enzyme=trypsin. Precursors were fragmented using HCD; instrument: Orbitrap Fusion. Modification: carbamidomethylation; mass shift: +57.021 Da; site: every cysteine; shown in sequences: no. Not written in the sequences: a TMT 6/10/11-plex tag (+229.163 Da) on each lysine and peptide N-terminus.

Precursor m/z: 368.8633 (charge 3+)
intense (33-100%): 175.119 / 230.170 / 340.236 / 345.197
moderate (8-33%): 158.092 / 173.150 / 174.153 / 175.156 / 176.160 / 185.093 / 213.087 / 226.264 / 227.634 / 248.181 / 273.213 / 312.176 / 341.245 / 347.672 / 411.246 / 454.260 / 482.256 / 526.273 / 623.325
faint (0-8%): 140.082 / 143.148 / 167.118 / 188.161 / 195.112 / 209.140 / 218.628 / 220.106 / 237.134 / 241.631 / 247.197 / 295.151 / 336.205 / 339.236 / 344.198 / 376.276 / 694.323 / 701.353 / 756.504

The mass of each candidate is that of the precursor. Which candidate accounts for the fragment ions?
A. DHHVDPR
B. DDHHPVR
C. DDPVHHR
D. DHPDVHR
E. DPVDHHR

Which one? D, DHPDVHR.

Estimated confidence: 99%
Fragment assignments:
158.092 y1-NH3
175.119 y1
185.093 int. PD-CO
209.140 int. VH-CO
213.087 int. PD
230.170 tag ion
237.134 int. VH
241.631 b2^2
295.151 y2-NH3
312.176 y2
345.197 b1
347.672 b4^2
411.246 y3
454.260 a2
482.256 b2
526.273 y4
623.325 y5